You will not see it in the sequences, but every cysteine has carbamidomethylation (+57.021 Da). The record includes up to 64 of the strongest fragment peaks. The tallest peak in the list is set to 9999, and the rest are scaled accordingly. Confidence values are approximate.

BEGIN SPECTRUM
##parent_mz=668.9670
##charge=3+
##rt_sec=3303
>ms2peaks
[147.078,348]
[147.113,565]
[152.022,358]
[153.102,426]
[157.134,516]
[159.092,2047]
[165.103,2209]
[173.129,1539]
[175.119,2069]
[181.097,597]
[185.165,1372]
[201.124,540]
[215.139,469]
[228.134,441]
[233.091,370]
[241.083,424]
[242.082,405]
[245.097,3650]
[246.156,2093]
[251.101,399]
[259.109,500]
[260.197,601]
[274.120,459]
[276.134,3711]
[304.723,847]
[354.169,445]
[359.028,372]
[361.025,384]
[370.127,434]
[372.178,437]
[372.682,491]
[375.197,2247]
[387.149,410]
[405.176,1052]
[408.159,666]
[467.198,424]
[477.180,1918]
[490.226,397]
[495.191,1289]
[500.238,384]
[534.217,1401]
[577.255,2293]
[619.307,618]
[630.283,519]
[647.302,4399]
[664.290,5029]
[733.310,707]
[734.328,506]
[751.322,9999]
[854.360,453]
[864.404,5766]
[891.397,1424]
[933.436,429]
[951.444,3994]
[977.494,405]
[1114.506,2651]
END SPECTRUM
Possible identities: {"FQEELPM(+15.99)YSLSSSDEAR": "99%"}
Elemental formula: C85H129N21O33S | Protein: Ubiquitin-conjugating enzyme E2 variant 3 (UEVLD, Q8IX04) | Protein positions: 135-151 | Taxon: Homo sapiens | Observed mass: 2003.879 Da
Fragment matches: 175.119 (y1), 246.156 (y2), 375.197 (y3), 490.226 (y4), 577.255 (y5), 664.290 (y6), 751.322 (y7), 864.404 (y8), 951.444 (y9), 1114.506 (y10), 276.134 (b2), 405.176 (b3), 534.217 (b4), 647.302 (b5), 891.397 (b7), 733.310 (y7-18), 933.436 (y9-18), 259.109 (b2-17), 630.283 (b5-17), 619.307 (a5), 173.129 (SL-28 internal), 201.124 (SL internal), 233.091 (YS-18 internal), 245.097 (PM(+15.99) internal), 251.101 (YS internal), 354.169 (EEL-18 internal), 372.178 (EEL internal), 387.149 (QEE internal), 408.159 (PM(+15.99)Y internal), 495.191 (PM(+15.99)YS internal), 500.238 (QEEL internal)

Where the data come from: The sample was obtained from Homo sapiens. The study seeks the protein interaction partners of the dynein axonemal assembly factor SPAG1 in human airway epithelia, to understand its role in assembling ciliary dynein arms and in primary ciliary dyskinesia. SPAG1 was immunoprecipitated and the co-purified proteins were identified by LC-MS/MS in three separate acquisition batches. Enzymatic digestion was performed using trypsin. Spectra from Q Exactive HF, fragmentation method HCD.